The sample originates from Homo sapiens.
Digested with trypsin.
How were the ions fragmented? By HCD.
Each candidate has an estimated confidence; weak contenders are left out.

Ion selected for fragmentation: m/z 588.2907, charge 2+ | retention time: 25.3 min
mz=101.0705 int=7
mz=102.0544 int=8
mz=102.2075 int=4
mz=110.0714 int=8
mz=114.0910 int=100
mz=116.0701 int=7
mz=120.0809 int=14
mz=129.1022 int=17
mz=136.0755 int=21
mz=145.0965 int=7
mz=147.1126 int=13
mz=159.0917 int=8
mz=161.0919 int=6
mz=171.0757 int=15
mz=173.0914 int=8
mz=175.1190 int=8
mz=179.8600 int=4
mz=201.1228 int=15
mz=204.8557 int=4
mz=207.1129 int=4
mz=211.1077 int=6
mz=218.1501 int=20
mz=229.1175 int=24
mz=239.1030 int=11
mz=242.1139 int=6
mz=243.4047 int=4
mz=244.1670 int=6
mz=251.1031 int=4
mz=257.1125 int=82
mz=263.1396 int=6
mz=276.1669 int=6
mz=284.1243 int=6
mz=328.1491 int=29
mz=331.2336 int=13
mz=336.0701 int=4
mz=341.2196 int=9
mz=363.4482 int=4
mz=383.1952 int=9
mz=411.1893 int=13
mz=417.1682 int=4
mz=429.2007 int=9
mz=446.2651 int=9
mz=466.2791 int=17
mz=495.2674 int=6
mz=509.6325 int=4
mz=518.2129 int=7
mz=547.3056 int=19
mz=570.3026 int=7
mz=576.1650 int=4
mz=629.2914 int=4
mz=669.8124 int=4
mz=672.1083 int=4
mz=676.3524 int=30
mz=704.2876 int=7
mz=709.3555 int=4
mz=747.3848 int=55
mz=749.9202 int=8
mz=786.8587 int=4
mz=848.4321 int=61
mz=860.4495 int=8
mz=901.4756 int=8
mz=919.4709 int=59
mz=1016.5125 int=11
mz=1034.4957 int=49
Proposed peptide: [Acetyl]-VDATAETDLAK
Estimated probability: 0.99
Monoisotopic mass: 1174.5717 Da
Mass error: -4.2 ppm
Source protein: Protein disulfide-isomerase A4 (PDIA4, P13667)
Location: 235-245
Taxon: Homo sapiens
Observed mass: 1174.567 Da
Residues the ladder does not order: none
Labelled peaks: E immonium = 102.0544, a1 = 114.0910, y1-H2O = 129.1022, AT-CO internal = 145.0965, y1 = 147.1126, AT internal = 173.0914, y2-NH3 = 201.1228, y2 = 218.1501, a2 = 229.1175, b2-H2O = 239.1030, b2 = 257.1125, b3 = 328.1491, y3 = 331.2336, b4-H2O = 411.1893, b4 = 429.2007, y4 = 446.2651, y5 = 547.3056, y6 = 676.3524, y7 = 747.3848, y8 = 848.4321, y9 = 919.4709, y10 = 1034.4957